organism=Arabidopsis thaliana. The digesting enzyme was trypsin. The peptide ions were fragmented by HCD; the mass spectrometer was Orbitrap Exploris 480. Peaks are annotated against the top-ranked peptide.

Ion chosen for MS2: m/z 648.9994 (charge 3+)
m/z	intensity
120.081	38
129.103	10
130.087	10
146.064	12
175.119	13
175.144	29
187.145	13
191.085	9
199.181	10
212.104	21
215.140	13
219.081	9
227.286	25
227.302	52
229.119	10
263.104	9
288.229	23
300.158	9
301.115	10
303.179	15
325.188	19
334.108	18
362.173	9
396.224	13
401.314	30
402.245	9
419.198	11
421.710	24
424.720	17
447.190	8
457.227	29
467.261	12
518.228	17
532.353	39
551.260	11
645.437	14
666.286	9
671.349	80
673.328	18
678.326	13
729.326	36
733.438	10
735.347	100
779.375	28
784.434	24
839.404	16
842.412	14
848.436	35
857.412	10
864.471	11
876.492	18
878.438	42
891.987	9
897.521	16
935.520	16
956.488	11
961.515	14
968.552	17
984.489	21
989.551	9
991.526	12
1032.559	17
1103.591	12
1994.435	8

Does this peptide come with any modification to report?
Yes. On the peptide: oxidation on M15.

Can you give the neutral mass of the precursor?
By the relation M = (m/z − 1.00728) × 3, M is 1943.976 Da.

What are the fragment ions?
175.119,y1
191.085,a2
219.081,b2
300.158,int. DIA
303.179,y3
325.188,int. PNL
334.108,b3
396.224,int. IAPN
402.245,y4
419.198,a4
424.720,y8(2+)
447.190,b4
467.261,int. PNLAA
518.228,b5
671.349,y7-CH4SO
678.326,y6
729.326,b7
735.347,y7
784.434,y8-CH4SO
842.412,b8
848.436,y8
897.521,y9-CH4SO
956.488,a10
961.515,y9
968.552,y10-CH4SO
984.489,b10
1032.559,y10
1103.591,y11

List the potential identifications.
1. MSDIAPNLAALIGEM(ox)VGAR (99%)

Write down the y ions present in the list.
y1, y3, y4, y6, y7, y8, y9, y10 and y11.

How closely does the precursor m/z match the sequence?
Since the calculated m/z is 649.0009, the error works out to -2.3 ppm.

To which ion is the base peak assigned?
m/z 735.347: y7, the last 7 residues (GEMVGAR), charge 1+.

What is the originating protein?
Nucleolar protein 56 (AT9943_LOCUS4049, A0A7G2E185), residues 1380 to 1398; number of other genes with the same peptide: 4.